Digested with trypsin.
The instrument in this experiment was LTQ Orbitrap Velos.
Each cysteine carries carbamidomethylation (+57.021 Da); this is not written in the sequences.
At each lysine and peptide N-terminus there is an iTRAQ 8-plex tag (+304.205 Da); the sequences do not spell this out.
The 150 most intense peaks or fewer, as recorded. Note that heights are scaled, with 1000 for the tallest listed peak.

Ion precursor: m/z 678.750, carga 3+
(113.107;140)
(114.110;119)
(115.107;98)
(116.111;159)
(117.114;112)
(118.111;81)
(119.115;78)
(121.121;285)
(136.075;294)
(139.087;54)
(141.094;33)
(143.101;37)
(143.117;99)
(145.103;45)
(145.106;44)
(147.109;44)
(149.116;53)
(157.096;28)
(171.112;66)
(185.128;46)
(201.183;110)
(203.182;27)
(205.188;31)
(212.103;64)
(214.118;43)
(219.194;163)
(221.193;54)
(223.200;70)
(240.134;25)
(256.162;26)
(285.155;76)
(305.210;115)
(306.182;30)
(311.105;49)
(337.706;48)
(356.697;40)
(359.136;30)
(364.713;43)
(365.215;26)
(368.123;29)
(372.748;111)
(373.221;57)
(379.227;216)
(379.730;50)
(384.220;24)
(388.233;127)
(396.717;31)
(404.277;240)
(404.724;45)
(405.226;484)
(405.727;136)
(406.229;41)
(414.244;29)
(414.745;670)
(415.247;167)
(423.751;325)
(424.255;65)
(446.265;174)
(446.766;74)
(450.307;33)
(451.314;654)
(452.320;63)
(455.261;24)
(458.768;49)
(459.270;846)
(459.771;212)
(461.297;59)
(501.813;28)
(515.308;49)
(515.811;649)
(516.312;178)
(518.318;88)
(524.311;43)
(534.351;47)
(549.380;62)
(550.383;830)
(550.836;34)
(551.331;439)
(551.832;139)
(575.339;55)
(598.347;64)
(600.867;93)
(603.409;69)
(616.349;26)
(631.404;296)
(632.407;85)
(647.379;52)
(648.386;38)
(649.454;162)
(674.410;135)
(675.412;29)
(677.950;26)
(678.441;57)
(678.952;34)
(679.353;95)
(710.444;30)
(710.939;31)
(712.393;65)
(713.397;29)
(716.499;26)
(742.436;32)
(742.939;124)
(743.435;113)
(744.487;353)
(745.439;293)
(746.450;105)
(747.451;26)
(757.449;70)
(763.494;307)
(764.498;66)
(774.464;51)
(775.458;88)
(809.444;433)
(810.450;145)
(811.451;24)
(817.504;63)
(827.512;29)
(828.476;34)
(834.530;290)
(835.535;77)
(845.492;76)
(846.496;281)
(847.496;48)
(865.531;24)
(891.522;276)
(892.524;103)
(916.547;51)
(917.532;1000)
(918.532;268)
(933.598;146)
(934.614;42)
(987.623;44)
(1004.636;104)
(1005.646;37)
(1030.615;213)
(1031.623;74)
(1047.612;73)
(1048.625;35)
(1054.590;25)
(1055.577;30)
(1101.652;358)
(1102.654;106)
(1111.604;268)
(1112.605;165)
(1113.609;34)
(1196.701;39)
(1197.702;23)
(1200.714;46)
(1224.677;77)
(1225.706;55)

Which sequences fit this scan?
VGNVTAAIAVANVVK, 99%

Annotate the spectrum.
ion	m/z
reporter	113.107
reporter	114.110
reporter	115.107
reporter	116.111
reporter	117.114
reporter	118.111
reporter	119.115
reporter	121.121
int(AAI)	256.162
int(VAN)	285.155
cleaved tag	305.210
int(VANV)	384.220
b1	404.277
y1	451.314
y1+i	452.320
b2	461.297
y2	550.383
b3	575.339
y3	649.454
b4	674.410
b4+i	675.412
b5-H2O	757.449
y4	763.494
y4+i	764.498
b5	775.458
y5-NH3	817.504
b6-H2O	828.476
y5	834.530
y5+i	835.535
b6	846.496
b6+i	847.496
b7	917.532
b7+i	918.532
y6	933.598
y7	1004.636
y7+i	1005.646
b8	1030.615
b8+i	1031.623
b9	1101.652
b9+i	1102.654
b10	1200.714

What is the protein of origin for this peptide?
T-complex protein 1 subunit alpha (PTTT1_LOCUS53439, A0A8J9X7J5), residues 14 to 28.

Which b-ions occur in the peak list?
b1, b2, b3, b4, b5, b6, b7, b8, b9 and b10.